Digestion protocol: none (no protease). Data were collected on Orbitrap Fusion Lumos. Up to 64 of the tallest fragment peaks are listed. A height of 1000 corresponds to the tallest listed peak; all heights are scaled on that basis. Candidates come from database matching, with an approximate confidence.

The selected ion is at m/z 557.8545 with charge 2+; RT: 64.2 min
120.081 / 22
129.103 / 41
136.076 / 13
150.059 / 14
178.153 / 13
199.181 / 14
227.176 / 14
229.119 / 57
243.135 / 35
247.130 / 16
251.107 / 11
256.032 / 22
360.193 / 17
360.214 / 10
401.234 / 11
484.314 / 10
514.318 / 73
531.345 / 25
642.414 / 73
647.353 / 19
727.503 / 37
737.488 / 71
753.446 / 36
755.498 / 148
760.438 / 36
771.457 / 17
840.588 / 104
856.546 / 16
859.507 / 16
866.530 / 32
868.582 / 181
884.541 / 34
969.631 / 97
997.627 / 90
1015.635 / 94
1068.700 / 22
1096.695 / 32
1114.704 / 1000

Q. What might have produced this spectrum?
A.
1. RMLIKLLEV: high, 99%

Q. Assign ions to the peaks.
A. 247.130 y(2)+, 360.214 y(3)+, 401.234 b(3)+, 514.318 b(4)+, 642.414 b(5)+, 755.498 b(6)+, 868.582 b(7)+, 997.627 b(8)+, 229.119 y(2)-H2O+, 737.488 b(6)-H2O+, 727.503 a(6)+, 840.588 a(7)+, 969.631 a(8)+, 1114.704 precursor+, 484.314 internal KLLE

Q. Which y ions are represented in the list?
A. y2 and y3.

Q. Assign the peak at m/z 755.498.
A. The identity of the m/z 755.498 peak is b(6)+: the first 6 residues (RMLIKL), charge 1+.

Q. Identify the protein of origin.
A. Spectrin beta chain, erythrocytic (SPTB, P11277), residues 86 to 94; it is shared, with other genes numbering 1.